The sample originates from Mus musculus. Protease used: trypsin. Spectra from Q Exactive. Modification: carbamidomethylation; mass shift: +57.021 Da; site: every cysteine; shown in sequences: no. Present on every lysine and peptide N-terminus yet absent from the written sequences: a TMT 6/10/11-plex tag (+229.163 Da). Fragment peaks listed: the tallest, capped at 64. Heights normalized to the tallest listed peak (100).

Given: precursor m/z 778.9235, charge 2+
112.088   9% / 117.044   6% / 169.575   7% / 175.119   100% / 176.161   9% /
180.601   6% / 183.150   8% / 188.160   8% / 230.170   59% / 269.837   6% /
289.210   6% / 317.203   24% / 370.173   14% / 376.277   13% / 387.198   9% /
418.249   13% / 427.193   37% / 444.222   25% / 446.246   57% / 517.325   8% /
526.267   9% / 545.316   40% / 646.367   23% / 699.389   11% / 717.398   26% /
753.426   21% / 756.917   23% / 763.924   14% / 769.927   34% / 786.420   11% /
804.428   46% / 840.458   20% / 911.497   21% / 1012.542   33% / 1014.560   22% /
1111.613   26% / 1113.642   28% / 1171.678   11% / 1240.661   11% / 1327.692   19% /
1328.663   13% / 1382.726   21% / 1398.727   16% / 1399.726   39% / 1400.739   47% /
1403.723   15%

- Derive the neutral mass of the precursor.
  That works out to 1555.832 Da: (m/z − 1.00728) × 2.

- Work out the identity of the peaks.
  112.088	R-17 immonium
175.119	y(1)
230.170	intact tag
289.210	a(1)
317.203	b(1)
370.173	y(3)-17
387.198	y(3)
418.249	a(2)
427.193	y(4)-17
444.222	y(4)
446.246	b(2)
517.325	a(3)
526.267	y(5)-17
545.316	b(3)
646.367	b(4)
699.389	b(5)-18
717.398	b(5)
753.426	y(7)
769.927	p-18(2+)
786.420	b(6)-18
804.428	b(6)
840.458	y(8)
911.497	y(9)
1012.542	y(10)
1014.560	b(8)
1111.613	y(11)
1113.642	b(9)
1240.661	y(12)
1382.726	b(12)

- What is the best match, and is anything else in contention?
  - SEVTASPLVGPDR (confident)

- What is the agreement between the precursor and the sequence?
  theoretical_mz=778.9277; error=-5.4 ppm.

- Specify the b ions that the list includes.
  b1, b2, b3, b4, b5, b6, b8, b9 and b12.

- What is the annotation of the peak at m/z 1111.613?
  The peak at m/z 1111.613 is assigned to y(11), which represents the last 11 residues (VTASPLVGPDR), charge 1+.

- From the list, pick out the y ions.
  y1, y3, y4, y7, y8, y9, y10, y11 and y12.